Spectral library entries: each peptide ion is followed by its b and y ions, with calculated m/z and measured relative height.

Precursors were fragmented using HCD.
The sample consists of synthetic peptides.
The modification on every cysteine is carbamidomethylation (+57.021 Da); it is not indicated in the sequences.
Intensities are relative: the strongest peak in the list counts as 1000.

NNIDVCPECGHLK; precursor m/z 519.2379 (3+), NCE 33
1214.529, 35 y10+
1099.502, 32 y9+
1000.434, 155 y8+
840.403, 1000 y7+
743.350, 115 y6+
721.332, 4 y12++
716.303, 13 b6+
664.310, 23 y11++
614.308, 280 y5+
607.768, 79 y10++
556.273, 77 b5+
550.255, 46 y9++
500.721, 468 y8++
457.204, 137 b4+
454.277, 101 y4+
420.705, 403 y7++
397.256, 52 y3+
372.179, 6 y6++
342.177, 109 b3+
307.658, 27 y5++
260.197, 80 y2+
229.093, 416 b2+
147.113, 113 y1+

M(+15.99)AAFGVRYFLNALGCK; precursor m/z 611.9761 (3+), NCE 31
922.482, 37 y8+
843.943, 344 y15++
808.424, 1000 y14++
775.413, 107 y7+
772.906, 894 y13++
764.392, 56 b14++
699.372, 469 y12++
679.340, 30 b12++
670.861, 57 y11++
662.329, 189 y6+
621.327, 71 y10++
548.286, 127 y5+
477.249, 146 y4+
437.185, 30 b4+
364.165, 292 y3+
307.143, 104 y2+
290.117, 286 b3+
219.080, 497 b2+
147.113, 162 y1+

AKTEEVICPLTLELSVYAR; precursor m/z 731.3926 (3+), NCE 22
1261.715, 135 y11+
1242.640, 151 b11+
1141.592, 149 b10+
1051.578, 649 y9+
950.531, 619 y8+
931.455, 439 b8+
842.945, 167 b15++
837.446, 750 y7+
799.429, 276 b14++
771.425, 406 b7+
742.887, 451 b13++
711.376, 377 y12++
708.404, 770 y6+
678.366, 218 b12++
658.341, 280 b6+
631.361, 450 y11++
621.824, 533 b11++
595.320, 1000 y5+
571.300, 169 b10++
526.293, 136 y9++
514.758, 198 b9++
508.288, 341 y4+
475.769, 150 y8++
466.231, 173 b8++
409.219, 368 y3+
246.156, 103 y2+
200.139, 60 b2+
175.119, 65 y1+